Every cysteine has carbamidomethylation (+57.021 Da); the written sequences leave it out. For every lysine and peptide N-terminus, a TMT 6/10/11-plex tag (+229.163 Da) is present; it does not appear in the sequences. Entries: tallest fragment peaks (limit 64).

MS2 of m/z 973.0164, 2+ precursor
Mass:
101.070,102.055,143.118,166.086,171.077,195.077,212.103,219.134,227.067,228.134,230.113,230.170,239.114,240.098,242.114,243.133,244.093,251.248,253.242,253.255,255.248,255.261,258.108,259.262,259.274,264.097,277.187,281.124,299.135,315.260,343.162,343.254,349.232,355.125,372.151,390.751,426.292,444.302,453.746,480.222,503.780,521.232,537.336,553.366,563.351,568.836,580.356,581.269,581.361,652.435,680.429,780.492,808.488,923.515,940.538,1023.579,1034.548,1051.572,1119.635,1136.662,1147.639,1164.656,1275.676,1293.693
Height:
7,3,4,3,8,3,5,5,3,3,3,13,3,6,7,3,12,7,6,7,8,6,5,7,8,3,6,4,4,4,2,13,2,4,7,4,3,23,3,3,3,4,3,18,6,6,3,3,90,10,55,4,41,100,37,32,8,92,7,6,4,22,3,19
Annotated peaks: 166.086 = y1 +F | 343.254 = b1 +L | 444.302 = b2 +T | 581.361 = b3 +H | 680.429 = b4 +V | 808.488 = b5 +Q | 923.515 = b6 +D | 1051.572 = b7 +Q | 1164.656 = b8 +L | 1293.693 = b9 +E | 426.292 = b2-H2O | 563.351 = b3-H2O | 1034.548 = b7-NH3 | 1147.639 = b8-NH3 | 315.260 = a1 | 553.366 = a3 | 652.435 = a4 | 780.492 = a5 | 1023.579 = a7 | 1136.662 = a8 | 212.103 = QT-H2O internal | 228.134 = VQ internal | 230.113 = QT internal | 239.114 = TH internal | 240.098 = EQ-H2O internal | 243.133 = LE internal | 244.093 = QD internal | 258.108 = EQ internal | 343.162 = VQD internal | 372.151 = QDQ internal | 480.222 = HVQD internal | 101.070 = immonium Q | 102.055 = immonium E | 230.170 = cleaved tag
Likeliest peptide: LTHVQDQLEQTSAVF
Reliability: 0.99
Modifications: only the fixed ones
Molecular formula: C83[13C]4H138N21[15N]O28
Monoisotopic mass: 1944.0155 Da
Bond coverage: 10 of 14
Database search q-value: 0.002
Organism: Mytilus galloprovincialis
Order not shown by the fragments: Q10-V14

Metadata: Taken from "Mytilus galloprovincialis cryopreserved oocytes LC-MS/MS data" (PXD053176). Source species: Mytilus galloprovincialis. Sample conditions: material: oocytes; multiplexed conditions: seawater control, DMSO 1.5 M, ethylene glycol 1.5 M, each cryoprotectant with flash freezing or monitored slow freezing; fraction: 4. Digested with trypsin. Spectra from LTQ Orbitrap Elite.